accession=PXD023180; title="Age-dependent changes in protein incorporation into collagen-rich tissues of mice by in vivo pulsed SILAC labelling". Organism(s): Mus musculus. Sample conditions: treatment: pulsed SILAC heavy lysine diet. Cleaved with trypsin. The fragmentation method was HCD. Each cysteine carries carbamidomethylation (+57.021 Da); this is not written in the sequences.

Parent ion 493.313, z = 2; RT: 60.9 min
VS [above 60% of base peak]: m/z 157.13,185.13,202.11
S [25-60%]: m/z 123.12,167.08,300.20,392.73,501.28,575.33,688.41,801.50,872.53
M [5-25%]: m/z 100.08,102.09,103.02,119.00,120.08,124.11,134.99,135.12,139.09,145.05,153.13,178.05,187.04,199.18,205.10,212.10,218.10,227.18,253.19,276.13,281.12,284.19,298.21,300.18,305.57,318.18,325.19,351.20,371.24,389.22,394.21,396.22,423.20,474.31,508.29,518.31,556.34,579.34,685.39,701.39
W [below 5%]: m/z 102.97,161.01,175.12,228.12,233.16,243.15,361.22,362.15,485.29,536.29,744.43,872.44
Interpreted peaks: 153.13 (y1+); 300.20 (y2+); 371.24 (y3+); 518.31 (y4+); 575.33 (y5+); 688.41 (y6+); 801.50 (y7+); 872.53 (y8+); 185.13 (b2+); 298.21 (b3+); 135.12 (y1-H2O+); 501.28 (y4-NH3+); 157.13 (a2+); 199.18 (IL-CO internal); 205.10 (GF internal); 227.18 (IL internal); 276.13 (GFA internal); 318.18 (LGF internal); 389.22 (LGFA internal); 423.20 (GFAF internal); 120.08 (immonium F)
Call: IAILGFAFK(+6) (prob. 99%)
Theoretical neutral mass: 984.6104 Da; Intensity explained: 52%; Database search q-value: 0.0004; Source protein: UDP-glucose 6-dehydrogenase (Ugdh, O70475); Location: 331-339; Neutral mass: 984.611 Da; Order not shown by the fragments: none